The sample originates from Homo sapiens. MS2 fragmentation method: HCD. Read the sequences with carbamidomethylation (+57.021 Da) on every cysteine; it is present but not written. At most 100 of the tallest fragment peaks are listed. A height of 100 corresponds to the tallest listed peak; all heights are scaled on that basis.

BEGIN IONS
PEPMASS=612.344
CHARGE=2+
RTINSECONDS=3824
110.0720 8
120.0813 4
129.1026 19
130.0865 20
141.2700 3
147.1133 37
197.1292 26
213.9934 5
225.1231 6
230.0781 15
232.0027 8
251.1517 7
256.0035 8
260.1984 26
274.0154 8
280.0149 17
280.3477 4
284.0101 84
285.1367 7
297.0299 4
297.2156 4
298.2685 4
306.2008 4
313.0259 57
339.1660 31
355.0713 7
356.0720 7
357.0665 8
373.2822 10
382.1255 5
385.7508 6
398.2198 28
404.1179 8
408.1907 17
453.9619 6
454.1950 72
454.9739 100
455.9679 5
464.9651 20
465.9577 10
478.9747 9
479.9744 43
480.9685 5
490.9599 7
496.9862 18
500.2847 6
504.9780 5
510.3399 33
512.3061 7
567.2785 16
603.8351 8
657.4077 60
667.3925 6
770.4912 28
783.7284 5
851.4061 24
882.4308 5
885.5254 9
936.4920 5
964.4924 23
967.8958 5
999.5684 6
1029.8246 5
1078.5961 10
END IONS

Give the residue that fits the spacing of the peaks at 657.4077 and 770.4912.
Between the peaks lies a gap of 113.0835, matching leucine or isoleucine (L/I), for which the residue mass is 113.0841.

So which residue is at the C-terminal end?
K, that is, lysine.

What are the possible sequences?
* [-17.0265]-QLNDIFHLLK (99%)

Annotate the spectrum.
147.1133 -> y1; 260.1984 -> y2; 373.2822 -> y3; 510.3399 -> y4; 657.4077 -> y5; 770.4912 -> y6; 385.7508 -> y6 2+; 885.5254 -> y7; 999.5684 -> y8; 500.2847 -> y8 2+; 225.1231 -> b2; 339.1660 -> b3; 454.1950 -> b4; 567.2785 -> b5; 851.4061 -> b7; 964.4924 -> b8; 129.1026 -> y1-H2O; 130.0865 -> y1-NH3; 197.1292 -> a2; 936.4920 -> a8; 603.8351 -> precursor-NH3 2+; 230.0781 -> int ND; 251.1517 -> int HL; 285.1367 -> int FH; 398.2198 -> int IFH; 110.0720 -> immonium H; 120.0813 -> immonium F